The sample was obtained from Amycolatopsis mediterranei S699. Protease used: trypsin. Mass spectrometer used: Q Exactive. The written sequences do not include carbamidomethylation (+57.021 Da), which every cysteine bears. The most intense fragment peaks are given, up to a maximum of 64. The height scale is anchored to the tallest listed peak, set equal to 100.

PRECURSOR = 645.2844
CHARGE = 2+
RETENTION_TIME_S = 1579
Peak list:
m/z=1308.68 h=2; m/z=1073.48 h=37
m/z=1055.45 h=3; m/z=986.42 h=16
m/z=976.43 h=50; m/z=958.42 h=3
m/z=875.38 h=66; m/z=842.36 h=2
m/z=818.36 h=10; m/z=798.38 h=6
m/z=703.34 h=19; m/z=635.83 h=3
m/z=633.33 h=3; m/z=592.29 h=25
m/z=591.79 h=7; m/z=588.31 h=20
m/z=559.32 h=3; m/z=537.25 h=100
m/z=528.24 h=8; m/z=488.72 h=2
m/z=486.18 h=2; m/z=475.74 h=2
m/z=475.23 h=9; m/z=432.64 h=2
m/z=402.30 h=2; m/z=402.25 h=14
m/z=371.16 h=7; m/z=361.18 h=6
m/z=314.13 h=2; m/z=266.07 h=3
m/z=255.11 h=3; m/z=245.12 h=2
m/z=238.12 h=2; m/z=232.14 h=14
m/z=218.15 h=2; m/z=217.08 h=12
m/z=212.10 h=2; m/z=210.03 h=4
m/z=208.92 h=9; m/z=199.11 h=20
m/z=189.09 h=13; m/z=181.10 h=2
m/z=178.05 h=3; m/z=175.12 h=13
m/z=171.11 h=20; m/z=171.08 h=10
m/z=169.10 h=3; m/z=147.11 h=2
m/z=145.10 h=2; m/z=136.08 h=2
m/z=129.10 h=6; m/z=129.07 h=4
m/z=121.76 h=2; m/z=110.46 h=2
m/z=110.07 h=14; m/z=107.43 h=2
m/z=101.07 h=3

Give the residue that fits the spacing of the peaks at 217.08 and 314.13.
It works out to 97.05, which fits proline (P) (residue mass 97.05).

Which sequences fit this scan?
#1 TDPTGDDLNEGR: 0.99

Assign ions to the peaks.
[(171.11, "int. PT-CO"), (175.12, "y1"), (181.10, "int. PT-H2O"), (189.09, "a2"), (199.11, "int. PT"), (217.08, "b2"), (232.14, "y2"), (314.13, "b3"), (361.18, "y3"), (371.16, "int. DPTG"), (475.23, "y4"), (488.72, "y9++"), (528.24, "y10-H2O++"), (537.25, "y10++"), (588.31, "y5"), (703.34, "y6"), (818.36, "y7"), (875.38, "y8"), (958.42, "y9-H2O"), (976.43, "y9"), (1073.48, "y10")]